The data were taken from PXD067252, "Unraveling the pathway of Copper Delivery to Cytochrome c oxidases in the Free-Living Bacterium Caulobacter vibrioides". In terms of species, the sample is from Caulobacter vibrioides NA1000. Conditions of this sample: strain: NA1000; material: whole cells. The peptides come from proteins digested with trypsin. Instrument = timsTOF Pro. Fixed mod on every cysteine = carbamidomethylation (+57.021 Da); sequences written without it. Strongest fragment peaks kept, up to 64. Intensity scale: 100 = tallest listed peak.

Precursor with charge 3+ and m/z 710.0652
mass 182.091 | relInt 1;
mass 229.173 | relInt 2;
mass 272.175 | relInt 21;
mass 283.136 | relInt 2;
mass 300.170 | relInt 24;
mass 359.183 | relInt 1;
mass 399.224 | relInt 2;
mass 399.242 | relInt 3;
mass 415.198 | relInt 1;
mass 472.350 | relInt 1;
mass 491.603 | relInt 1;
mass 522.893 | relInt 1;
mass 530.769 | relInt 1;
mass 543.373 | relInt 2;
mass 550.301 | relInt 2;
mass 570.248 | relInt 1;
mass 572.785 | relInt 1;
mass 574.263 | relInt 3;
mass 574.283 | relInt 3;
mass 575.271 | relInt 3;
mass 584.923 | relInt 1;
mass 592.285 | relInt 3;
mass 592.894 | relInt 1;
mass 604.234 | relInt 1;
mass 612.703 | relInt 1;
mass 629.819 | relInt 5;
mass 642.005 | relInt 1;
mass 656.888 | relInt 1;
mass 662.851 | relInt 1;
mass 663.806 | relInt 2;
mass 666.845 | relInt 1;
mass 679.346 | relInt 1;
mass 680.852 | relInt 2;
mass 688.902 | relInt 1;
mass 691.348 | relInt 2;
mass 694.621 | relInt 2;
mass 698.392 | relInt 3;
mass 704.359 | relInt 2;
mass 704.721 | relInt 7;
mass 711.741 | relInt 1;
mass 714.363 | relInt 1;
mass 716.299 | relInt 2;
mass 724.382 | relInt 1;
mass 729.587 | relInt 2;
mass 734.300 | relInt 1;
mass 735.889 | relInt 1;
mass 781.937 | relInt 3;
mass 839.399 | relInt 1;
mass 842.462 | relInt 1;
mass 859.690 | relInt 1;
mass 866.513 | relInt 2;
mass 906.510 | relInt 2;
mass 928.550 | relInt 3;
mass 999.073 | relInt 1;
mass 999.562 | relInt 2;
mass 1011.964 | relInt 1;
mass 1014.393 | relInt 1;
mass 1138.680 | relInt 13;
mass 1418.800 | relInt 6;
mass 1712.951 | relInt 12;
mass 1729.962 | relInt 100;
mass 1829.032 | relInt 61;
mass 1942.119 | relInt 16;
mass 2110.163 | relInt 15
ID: WIVPAANHTPIEQQAVLLK
Assignment confidence: 90%
Elemental formula: C99H158N26O26
Calculated mass: 2127.1841 Da
Explained intensity: 70%
Cleavages seen: 7 of 18
Protein match: Molybdate-binding protein (CCNA_00331, A0A0H3C4A9)
Residues: 202-220
Precursor neutral mass: 2127.174 Da
Order not shown by the fragments: P4-N7, H8-T9, P10-I11, E12-A15, V16-K19
Fragment matches: 472.350: y4, 928.550: y8, 1138.680: y10, 688.902: y12²⁺, 1729.962: y16, 1829.032: y17, 1942.119: y18, 300.170: b2, 399.242: b3, 1712.951: y16-NH3, 906.510: y17-NH3²⁺, 272.175: a2, 592.285: int. PAANHT